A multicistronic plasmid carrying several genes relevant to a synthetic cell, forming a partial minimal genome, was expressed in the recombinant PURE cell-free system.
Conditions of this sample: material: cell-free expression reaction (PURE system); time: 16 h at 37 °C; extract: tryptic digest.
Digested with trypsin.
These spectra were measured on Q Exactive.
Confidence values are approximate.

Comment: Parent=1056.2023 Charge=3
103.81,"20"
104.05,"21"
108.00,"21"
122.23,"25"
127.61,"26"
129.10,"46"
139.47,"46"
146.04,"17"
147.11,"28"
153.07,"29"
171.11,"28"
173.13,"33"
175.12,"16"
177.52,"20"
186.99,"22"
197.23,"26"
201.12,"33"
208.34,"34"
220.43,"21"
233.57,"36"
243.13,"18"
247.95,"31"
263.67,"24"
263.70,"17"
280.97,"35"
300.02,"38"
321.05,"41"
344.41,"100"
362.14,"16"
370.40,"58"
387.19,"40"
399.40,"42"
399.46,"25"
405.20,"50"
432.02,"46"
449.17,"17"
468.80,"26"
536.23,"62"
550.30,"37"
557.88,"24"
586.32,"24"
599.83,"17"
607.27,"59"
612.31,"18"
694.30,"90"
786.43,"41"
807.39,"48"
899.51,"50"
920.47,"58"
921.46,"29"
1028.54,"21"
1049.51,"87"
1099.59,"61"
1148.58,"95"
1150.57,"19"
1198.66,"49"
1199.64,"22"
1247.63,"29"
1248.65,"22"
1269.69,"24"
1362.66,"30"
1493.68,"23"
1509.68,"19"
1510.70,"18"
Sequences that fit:
1. SITKDQIIEAVAAMSVM[Oxidation]DVVELISAMEEK (confidence 55%)
2. SITKDQIIEAVAAM[Oxidation]SVMDVVELISAMEEK (confidence 40%)
From protein: Large ribosomal subunit protein bL12 (rplL, P0A7K4) | Precursor neutral mass: 3165.585 Da
Explained peaks (best match): 104.05 -> Imm-M; 129.10 -> y1-H2O+; 147.11 -> y1+; 171.11 -> int(AV); 173.13 -> a2+; 201.12 -> b2+; 243.13 -> int(IE); 362.14 -> int(VM[Oxidation]D); 387.19 -> y3-H2O+; 405.20 -> y3+; 449.17 -> int(SVM[Oxidation]D); 536.23 -> y4+; 550.30 -> b10++; 599.83 -> b11++; 607.27 -> y5+; 694.30 -> y6+; 786.43 -> b7+; 807.39 -> y7+; 899.51 -> b8+; 920.47 -> y8+; 1028.54 -> b9+; 1049.51 -> y9+; 1099.59 -> b10+; 1148.58 -> y10+; 1198.66 -> b11+; 1247.63 -> y23++; 1269.69 -> b12+; 1362.66 -> y12+